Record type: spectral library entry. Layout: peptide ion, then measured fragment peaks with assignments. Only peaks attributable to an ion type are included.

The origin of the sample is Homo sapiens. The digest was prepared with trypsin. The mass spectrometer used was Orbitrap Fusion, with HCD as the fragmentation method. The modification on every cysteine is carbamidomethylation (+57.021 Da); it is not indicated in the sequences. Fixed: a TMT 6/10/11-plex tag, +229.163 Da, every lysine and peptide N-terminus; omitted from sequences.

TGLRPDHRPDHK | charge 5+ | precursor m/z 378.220
110.07 [91] imm(H)
112.09 [8] imm(R-NH3)
213.09 [8] int. PD
230.17 [71] cleaved tag
257.17 [12] y2^2
294.17 [11] int. HR
314.68 [5] y3^2
329.22 [11] b4^2
340.20 [18] y6^3
354.21 [3] y4-H2O^2
369.19 [5] int. RPD
376.28 [66] y1
388.24 [18] b2
432.75 [3] y5-NH3^2
435.26 [100] b6^2
441.26 [7] y5^2
458.92 [14] b10^3
473.33 [5] a3
501.32 [13] b3
506.25 [32] int. RPDH
509.79 [6] y6^2
513.33 [17] y2
640.40 [15] b4-NH3
725.42 [3] y4
How sure: 99%